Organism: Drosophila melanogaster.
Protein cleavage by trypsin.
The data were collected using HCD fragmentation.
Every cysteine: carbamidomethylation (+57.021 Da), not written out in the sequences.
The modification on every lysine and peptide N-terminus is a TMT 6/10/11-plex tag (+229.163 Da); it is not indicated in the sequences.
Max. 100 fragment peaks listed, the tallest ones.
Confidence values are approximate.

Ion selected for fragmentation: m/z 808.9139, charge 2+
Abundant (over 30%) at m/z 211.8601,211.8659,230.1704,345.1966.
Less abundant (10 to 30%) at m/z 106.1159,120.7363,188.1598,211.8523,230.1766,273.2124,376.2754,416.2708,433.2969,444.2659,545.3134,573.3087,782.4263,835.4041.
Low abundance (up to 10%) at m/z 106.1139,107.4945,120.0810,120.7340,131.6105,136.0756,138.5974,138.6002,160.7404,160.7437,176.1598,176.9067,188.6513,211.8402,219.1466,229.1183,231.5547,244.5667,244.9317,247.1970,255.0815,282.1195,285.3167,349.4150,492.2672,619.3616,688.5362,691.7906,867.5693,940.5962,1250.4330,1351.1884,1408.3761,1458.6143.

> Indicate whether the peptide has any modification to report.
No, none.

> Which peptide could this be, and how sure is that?
1) DVEFDYGEGK (prob. 99%)

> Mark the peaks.
  376.2754 y(1)
  433.2969 y(2)
  619.3616 y(4)
  782.4263 y(5)
  345.1966 b(1)
  444.2659 b(2)
  573.3087 b(3)
  835.4041 b(5)
  416.2708 a(2)
  545.3134 a(3)
  120.0810 imm. F
  136.0756 imm. Y
  230.1704 intact tag

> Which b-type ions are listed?
b1, b2, b3 and b5.

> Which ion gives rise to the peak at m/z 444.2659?
The signal at m/z 444.2659 is annotated b(2): the first 2 residues (DV), charge 1+.

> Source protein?
FK506-binding protein 59 (Fkbp59, Q9VL78), residues 169 to 178.

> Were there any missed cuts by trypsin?
No, none.